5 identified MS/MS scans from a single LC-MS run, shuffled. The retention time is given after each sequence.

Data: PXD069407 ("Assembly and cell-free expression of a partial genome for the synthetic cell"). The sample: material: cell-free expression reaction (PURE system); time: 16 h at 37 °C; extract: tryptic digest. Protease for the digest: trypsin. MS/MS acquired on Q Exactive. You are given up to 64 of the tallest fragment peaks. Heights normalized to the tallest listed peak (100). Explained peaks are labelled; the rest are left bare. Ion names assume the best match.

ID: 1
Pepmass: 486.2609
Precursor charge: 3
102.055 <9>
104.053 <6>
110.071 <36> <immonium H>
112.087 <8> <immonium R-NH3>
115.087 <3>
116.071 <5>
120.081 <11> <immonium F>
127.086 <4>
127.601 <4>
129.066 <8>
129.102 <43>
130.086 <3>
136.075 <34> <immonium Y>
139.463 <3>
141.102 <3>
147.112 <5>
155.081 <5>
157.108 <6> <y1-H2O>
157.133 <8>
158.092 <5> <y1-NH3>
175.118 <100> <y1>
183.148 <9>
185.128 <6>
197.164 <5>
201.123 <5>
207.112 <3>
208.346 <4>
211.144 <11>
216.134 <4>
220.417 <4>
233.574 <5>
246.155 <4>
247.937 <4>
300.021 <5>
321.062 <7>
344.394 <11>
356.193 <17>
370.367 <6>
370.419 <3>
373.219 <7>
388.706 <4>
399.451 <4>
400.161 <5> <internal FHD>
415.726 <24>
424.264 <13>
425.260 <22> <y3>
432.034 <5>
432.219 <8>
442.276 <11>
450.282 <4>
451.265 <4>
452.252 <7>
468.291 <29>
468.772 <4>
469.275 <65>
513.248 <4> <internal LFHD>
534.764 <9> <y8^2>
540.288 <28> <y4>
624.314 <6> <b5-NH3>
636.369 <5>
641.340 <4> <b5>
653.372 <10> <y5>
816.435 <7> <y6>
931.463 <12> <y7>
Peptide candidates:
1. KLFHDYLDLHR (0.99)
tR = 71.6 min

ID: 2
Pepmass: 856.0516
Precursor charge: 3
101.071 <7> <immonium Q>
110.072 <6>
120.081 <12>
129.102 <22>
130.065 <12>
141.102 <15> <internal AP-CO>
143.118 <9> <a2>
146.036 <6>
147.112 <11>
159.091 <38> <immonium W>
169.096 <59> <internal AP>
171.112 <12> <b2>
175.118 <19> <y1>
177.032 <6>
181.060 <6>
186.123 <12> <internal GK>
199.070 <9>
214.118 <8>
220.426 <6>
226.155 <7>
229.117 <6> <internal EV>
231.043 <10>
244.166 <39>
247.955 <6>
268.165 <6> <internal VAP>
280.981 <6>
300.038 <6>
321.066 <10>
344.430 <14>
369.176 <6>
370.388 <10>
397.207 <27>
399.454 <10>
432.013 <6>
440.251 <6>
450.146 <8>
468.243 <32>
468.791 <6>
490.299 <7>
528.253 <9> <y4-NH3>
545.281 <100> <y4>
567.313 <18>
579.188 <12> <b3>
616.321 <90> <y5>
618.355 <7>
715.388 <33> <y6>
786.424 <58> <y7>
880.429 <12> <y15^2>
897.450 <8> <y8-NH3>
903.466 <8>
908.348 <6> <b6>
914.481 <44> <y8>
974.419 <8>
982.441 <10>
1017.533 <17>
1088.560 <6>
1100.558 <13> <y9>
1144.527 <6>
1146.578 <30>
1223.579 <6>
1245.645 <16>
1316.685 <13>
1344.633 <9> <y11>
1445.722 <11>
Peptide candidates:
1. LGC[Glutathione]EVTEGKDEWQAVAPSWR (0.90)
tR = 94.0 min

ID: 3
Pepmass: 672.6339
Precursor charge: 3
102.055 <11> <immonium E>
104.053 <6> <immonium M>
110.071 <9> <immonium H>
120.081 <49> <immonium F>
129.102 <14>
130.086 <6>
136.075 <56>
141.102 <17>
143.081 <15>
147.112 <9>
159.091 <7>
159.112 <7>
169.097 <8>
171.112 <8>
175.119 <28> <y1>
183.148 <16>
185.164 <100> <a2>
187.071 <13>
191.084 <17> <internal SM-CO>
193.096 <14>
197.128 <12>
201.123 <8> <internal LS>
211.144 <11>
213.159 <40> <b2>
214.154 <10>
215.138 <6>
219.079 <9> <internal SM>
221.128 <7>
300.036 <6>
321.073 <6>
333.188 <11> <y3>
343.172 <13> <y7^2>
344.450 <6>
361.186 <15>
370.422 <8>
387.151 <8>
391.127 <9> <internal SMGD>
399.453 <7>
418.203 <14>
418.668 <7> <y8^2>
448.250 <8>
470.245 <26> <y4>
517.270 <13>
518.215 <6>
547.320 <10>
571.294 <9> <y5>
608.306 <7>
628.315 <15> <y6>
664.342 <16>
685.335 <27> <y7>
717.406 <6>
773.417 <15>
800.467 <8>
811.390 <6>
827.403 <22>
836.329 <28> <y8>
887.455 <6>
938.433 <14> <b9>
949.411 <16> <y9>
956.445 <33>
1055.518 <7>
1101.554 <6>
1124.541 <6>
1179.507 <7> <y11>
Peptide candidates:
1. VLSMGDFSTELC[Trioxidation]GGTHASR (0.90)
tR = 96.7 min

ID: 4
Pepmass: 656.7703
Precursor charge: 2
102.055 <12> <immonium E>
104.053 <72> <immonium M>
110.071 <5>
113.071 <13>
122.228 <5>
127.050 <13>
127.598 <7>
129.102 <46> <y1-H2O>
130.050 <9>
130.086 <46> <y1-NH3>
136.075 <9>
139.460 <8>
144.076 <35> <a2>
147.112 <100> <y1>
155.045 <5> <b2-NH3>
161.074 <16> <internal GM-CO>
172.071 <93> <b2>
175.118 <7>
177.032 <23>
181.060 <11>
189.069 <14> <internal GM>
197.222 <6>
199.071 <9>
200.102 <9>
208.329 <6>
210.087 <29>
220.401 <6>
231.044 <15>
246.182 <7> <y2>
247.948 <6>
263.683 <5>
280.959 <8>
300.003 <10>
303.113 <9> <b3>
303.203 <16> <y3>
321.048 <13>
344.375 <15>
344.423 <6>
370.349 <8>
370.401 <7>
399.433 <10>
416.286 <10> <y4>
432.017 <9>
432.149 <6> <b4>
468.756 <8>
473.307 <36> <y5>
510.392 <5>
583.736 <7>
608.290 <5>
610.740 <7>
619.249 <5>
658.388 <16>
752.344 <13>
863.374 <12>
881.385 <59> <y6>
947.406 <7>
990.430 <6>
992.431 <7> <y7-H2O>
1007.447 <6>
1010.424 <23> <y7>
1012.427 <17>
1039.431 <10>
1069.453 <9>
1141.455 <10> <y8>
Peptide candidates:
1. NGMEC[Glutathione]GIGVK (0.90)
tR = 52.0 min

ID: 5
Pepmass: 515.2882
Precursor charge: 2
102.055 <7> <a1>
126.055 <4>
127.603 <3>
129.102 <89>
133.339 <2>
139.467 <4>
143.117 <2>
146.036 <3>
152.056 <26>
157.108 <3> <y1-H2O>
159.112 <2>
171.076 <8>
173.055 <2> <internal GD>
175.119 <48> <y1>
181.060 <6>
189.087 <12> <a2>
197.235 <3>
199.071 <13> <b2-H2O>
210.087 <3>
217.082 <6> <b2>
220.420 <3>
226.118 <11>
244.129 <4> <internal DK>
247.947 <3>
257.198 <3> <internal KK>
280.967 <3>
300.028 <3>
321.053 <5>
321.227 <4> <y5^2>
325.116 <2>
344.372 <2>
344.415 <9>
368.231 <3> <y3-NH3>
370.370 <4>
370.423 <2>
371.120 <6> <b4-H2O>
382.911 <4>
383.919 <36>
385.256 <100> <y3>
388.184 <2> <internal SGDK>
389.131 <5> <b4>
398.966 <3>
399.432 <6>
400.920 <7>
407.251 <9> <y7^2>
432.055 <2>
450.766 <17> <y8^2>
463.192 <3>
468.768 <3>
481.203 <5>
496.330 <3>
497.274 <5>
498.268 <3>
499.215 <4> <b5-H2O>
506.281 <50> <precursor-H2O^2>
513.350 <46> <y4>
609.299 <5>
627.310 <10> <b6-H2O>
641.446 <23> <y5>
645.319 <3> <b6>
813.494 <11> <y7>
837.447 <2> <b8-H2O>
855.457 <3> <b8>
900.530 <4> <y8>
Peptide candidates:
1. ESGDKKPLR (0.99)
tR = 19.6 min